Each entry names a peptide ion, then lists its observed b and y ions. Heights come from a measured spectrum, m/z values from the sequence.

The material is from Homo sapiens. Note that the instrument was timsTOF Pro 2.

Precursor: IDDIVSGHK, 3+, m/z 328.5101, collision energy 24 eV
BEGIN PEAKS
> 341.193=59 y3
> 344.145=88 b3
> 378.206=100 y7²⁺
> 428.225=39 y4
> 527.294=88 y5
END PEAKS

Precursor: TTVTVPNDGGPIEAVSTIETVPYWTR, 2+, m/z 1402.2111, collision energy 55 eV
BEGIN PEAKS
> 302.171=75 b3
> 502.287=81 b5
> 722.362=100 y5
> 821.430=38 y6
> 1051.521=32 y8
> 1152.589=44 b12
> 1265.652=58 y10
> 1281.632=54 b13
> 1352.669=30 b14
> 1352.684=40 y11
END PEAKS

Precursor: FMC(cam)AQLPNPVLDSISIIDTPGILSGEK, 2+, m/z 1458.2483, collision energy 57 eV
BEGIN PEAKS
> 439.147=91 b3
> 510.184=78 b4
> 533.293=73 y5
> 638.242=72 b5
> 751.327=76 b6
> 800.451=93 y8
> 901.499=63 y9
> 962.422=90 b8
> 1016.526=100 y10
> 1129.610=86 y11
> 1271.628=47 b11
> 1329.726=62 y13
> 1386.654=22 b12
END PEAKS

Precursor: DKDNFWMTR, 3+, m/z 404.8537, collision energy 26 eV
BEGIN PEAKS
> 276.167=100 y2
> 359.156=84 b3
> 407.207=55 y3
> 473.199=94 b4
> 593.286=58 y4
> 620.267=45 b5
END PEAKS

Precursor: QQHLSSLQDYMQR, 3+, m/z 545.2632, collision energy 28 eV
BEGIN PEAKS
> 299.144=79 y4²⁺
> 303.178=37 y2
> 394.183=62 b3
> 397.711=49 b7²⁺
> 420.687=81 y6²⁺
> 434.218=37 y3
> 507.267=65 b4
> 519.254=61 b9²⁺
> 594.299=21 b5
> 597.281=62 y4
> 681.331=37 b6
> 712.308=98 y5
> 794.416=48 b7
> 840.367=100 y6
> 922.474=27 b8
> 953.451=52 y7
> 1037.501=26 b9
> 1040.483=41 y8
> 1127.515=16 y9
END PEAKS

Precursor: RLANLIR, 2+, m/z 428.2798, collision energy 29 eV
BEGIN PEAKS
> 455.272=29 b4
> 515.330=65 y4
> 568.357=93 b5
> 586.367=77 y5
> 681.441=76 b6
> 699.451=100 y6
END PEAKS

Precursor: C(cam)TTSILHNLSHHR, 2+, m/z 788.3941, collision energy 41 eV
BEGIN PEAKS
> 262.086=70 b2
> 312.178=31 y2
> 449.237=55 y3
> 450.165=40 b4
> 536.269=37 y4
> 563.249=34 b5
> 649.353=47 y5
> 676.333=41 b6
> 763.396=100 y6
> 813.392=57 b7
> 900.455=64 y7
> 927.435=63 b8
> 1013.539=27 y8
> 1040.519=32 b9
> 1126.623=49 y9
> 1213.655=33 y10
> 1264.610=49 b11
> 1314.703=37 y11
END PEAKS

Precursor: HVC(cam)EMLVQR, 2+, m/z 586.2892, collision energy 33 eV
BEGIN PEAKS
> 237.135=30 b2
> 303.178=23 y2
> 397.165=21 b3
> 402.246=64 y3
> 515.330=16 y4
> 526.208=21 b4
> 646.370=11 y5
> 657.248=19 b5
> 770.332=29 b6
> 775.413=13 y6
> 869.401=14 b7
> 935.444=100 y7
> 997.459=12 b8
> 1034.512=39 y8
END PEAKS